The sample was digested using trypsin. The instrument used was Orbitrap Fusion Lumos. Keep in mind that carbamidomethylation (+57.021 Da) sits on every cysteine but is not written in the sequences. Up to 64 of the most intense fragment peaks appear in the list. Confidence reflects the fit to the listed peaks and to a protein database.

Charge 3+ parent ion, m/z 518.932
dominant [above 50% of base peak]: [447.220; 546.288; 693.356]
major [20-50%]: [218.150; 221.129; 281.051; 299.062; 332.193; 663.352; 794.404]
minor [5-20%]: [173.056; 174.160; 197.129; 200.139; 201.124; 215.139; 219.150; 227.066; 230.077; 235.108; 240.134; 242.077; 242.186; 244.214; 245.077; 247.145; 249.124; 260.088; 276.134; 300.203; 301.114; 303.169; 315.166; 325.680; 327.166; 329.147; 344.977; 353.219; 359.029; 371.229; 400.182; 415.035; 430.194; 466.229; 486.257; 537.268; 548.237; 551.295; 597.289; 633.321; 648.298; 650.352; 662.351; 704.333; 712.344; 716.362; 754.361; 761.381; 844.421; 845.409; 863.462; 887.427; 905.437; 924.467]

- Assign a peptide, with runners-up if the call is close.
  IKEDFQTFVDNAK
ID confidence: secure

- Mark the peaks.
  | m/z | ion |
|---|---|
| 546.288 | y5 |
| 447.220 | y4 |
| 693.356 | y6 |
| 794.404 | y7 |
| 332.193 | y3 |
| 221.129 | TF-CO internal |
| 218.150 | y2 |
| 486.257 | b4 |
| 633.321 | b5 |
| 648.298 | y11-H2O^2+ |
| 230.077 | DN internal |
| 315.166 | y3-NH3 |
| 329.147 | VDN internal |
| 245.077 | ED internal |
| 219.150 | FV-CO internal |
| 761.381 | b6 |
| 430.194 | y4-NH3 |
| 249.124 | TF internal |
| 276.134 | FQ internal |
| 905.437 | y8-NH3 |
| 844.421 | b7-H2O |
| 242.186 | b2 |
| 400.182 | VDNA internal |
| 371.229 | b3 |
| 845.409 | b7-NH3 |
| 712.344 | y12-H2O^2+ |
| 301.114 | DNA internal |
| 247.145 | FV internal |
| 200.139 | y2-H2O |
| 353.219 | b3-H2O |
| 201.124 | y2-NH3 |
| 227.066 | ED-H2O internal |
Likely also present: GDSLPVFGDK/2 at m/z 517.76, with b2 173.056, b3 260.088, y4 466.229, y6 662.351, b7 716.362